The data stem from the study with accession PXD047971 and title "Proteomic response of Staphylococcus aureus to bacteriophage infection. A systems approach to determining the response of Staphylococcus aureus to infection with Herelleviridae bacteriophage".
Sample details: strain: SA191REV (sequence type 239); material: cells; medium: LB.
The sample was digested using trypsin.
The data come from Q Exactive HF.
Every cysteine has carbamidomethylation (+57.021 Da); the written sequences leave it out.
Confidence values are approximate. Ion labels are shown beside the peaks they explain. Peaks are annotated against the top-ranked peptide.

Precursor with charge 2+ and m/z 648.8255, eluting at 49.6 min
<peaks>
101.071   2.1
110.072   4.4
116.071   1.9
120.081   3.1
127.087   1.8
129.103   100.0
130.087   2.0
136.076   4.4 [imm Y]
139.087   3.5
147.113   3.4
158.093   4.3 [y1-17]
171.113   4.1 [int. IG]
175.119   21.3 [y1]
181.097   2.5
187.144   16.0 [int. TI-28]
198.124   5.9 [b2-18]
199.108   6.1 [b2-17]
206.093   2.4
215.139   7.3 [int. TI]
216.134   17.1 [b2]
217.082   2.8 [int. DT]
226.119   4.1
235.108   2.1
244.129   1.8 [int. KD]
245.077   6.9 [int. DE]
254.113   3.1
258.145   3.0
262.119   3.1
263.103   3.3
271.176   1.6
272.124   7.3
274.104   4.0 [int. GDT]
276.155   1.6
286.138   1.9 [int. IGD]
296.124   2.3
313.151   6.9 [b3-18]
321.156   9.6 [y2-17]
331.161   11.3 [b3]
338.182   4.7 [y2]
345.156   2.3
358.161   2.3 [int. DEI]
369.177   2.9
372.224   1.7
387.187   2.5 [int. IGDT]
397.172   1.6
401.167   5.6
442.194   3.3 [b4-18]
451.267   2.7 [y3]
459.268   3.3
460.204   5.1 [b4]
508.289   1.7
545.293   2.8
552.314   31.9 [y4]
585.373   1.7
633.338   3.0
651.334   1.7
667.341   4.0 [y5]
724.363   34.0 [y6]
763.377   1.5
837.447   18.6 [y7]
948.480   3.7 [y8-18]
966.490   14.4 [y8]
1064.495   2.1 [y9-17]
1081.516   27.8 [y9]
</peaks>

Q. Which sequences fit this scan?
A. SKDEIGDTIYR (99%)

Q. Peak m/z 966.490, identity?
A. mz=966.490; ion=y8; description=the last 8 residues (EIGDTIYR), charge 1+

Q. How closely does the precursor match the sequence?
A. That is an error of +0.5 ppm, since the calculated m/z is 648.8251.

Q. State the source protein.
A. Rqc2 homolog RqcH (rqcH, A0AAN2D5N9), residues 105 to 115 (other genes whose proteins hold it: 4).